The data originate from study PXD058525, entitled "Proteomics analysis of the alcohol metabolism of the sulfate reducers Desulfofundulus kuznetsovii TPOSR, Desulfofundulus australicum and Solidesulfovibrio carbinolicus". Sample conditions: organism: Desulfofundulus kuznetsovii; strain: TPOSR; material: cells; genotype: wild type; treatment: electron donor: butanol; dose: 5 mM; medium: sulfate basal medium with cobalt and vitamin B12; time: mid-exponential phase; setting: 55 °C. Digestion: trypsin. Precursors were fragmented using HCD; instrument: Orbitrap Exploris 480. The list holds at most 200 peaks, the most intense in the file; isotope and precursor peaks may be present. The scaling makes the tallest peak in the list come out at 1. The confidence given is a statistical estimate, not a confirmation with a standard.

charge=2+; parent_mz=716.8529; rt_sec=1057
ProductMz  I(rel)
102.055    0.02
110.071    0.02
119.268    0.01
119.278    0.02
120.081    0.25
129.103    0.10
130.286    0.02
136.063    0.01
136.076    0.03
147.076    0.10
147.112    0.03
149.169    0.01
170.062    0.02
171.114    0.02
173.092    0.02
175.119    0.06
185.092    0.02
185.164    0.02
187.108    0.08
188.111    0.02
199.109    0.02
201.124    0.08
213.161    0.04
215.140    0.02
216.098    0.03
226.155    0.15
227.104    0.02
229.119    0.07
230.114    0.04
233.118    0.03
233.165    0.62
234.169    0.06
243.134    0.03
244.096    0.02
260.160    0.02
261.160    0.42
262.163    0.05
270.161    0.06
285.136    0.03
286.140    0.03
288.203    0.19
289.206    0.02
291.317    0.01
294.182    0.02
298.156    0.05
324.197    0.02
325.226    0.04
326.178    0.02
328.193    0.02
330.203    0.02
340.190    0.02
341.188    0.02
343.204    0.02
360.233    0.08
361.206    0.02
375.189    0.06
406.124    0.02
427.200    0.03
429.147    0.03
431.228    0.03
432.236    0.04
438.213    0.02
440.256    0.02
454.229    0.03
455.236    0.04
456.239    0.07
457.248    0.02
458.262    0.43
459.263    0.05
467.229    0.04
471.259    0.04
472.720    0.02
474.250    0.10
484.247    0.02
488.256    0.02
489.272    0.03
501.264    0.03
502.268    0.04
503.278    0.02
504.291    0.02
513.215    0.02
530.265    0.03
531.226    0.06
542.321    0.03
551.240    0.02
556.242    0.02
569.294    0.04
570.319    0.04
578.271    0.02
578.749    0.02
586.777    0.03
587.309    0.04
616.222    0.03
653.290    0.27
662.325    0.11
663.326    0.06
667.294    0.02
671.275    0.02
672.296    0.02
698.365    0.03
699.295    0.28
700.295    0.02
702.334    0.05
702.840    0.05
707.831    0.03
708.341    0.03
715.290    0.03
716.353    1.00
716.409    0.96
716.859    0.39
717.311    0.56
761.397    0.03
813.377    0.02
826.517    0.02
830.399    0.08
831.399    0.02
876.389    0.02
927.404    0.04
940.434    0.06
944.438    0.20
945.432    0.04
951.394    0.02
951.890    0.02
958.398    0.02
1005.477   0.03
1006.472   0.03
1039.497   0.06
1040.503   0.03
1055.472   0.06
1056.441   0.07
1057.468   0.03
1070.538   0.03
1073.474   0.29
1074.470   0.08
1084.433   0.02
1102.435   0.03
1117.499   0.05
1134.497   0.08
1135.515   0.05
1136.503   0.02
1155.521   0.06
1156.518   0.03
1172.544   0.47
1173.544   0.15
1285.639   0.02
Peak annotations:
233.118  y2 +VD
361.206  y3 +K
458.262  y4 +P
587.309  y5 +E
830.399  y7 +NE
944.438  y8 +N
472.720  y8++
1073.474  y9 +E
1172.544  y10 +V
586.777  y10++
1285.639  y11 +I
261.160  b2 +FI
360.233  b3 +V
489.272  b4 +E
343.204  y3-H2O
440.256  y4-H2O
569.294  y5-H2O
813.377  y7-NH3
927.404  y8-NH3
1056.441  y9-NH3
1155.521  y10-NH3
578.271  y10-NH3++
471.259  b4-H2O
958.398  b8-NH3
1055.472  b9-NH3
233.165  a2
708.341  p-NH3++
185.164  int(IV-CO)
199.109  int(EP-CO)
201.124  int(VE-CO)
213.161  int(IV)
216.098  int(EN-CO)
226.155  int(PK)
227.104  int(EP)
229.119  int(VE)
244.096  int(EN)
325.226  int(PKV)
102.055  imm. E
120.081  imm. F
234.169  a2 iso1
262.163  b2 iso1
459.263  y4 iso1
831.399  y7 iso1
1074.470  y9 iso1
1156.518  y10-NH3 iso1
1173.544  y10 iso1
Sequences that fit:
#1 FIVENNEEPKVD (confidence 99%)
PTMs: none
Monoisotopic mass: 1431.6882 Da
Precursor mass error: +2.1 ppm
Intensity explained: 40%
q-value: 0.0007
Specificity: one end was not made by the enzyme
Residues the ladder does not order: N6-E7, V11-D12